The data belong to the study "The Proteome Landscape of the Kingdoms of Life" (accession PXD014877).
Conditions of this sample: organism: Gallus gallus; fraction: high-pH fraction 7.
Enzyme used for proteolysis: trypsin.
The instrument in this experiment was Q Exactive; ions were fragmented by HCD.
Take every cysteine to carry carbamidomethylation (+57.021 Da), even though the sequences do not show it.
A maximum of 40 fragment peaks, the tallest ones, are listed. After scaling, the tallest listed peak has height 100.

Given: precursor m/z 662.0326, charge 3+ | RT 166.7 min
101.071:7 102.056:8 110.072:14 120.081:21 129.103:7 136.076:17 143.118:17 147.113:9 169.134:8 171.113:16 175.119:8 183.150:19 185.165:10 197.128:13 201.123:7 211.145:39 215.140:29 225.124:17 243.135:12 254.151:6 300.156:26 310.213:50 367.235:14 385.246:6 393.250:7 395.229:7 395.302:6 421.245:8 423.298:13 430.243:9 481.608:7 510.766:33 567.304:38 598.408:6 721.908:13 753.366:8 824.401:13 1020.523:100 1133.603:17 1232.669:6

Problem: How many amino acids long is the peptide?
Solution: It has 19 residues.

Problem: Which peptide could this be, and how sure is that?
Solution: ELGLEPLVLPVAADHPASR
How sure: high, 99%

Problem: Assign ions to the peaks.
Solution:
175.119: y1
430.243: y4
567.304: y5
753.366: y7
824.401: y8
1020.523: y10
510.766: y10 2+
1133.603: y11
1232.669: y12
721.908: y14 2+
243.135: b2
300.156: b3
225.124: b2-H2O
395.229: b4-H2O
102.056: a1
215.140: a2
143.118: internal LG-CO
169.134: internal PV-CO
171.113: internal LG
183.150: internal PL-CO
197.128: internal PV
211.145: internal PL
310.213: internal PLV
423.298: internal PLVL
110.072: immonium H

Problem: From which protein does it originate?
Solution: Protoporphyrinogen oxidase (PPOX, A0A8V1AGW8, Gallus gallus), residues 77 to 95.